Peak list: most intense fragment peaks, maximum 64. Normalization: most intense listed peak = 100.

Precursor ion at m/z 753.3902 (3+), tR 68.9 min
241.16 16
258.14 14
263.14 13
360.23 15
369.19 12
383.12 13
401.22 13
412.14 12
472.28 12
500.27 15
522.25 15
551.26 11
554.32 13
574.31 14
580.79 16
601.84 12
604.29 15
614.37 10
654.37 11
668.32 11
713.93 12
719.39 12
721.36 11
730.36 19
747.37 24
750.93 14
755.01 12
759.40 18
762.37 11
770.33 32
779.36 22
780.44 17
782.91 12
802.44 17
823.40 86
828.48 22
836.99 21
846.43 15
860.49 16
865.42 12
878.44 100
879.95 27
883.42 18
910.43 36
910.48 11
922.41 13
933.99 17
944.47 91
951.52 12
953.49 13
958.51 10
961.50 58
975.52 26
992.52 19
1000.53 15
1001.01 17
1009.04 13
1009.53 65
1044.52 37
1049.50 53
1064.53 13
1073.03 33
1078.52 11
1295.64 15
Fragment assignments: y7 at 747.37, y8 +Y at 910.43, y10(2+) +HL at 580.79, y12(2+) +WL at 730.36, y14(2+) +GE at 823.40, y15(2+) +L at 879.95, y16(2+) +E at 944.47, y17(2+) +L at 1001.01, y18(2+) +S at 1044.52, y19(2+) +G at 1073.03, b3 +LGS at 258.14, b5 +LE at 500.27, y12-18(2+) at 721.36, y19-17(2+) at 1064.53, b14-18(2+) at 782.91, a5 at 472.28
Proposed peptide: LGSLELGEWLHLYAEDSGIR (prob. 99%)
PTMs: none; Precursor mass error: +4.8 ppm; Backbone bonds with an ion: 10 of 19; Observed mass: 2257.149 Da

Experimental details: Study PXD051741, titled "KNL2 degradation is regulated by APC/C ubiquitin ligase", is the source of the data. In terms of species, the sample is from Arabidopsis thaliana. The sample: extract: IgG bead affinity purification, in-gel tryptic digest. Digestion protease: trypsin. Instrument of acquisition: maXis.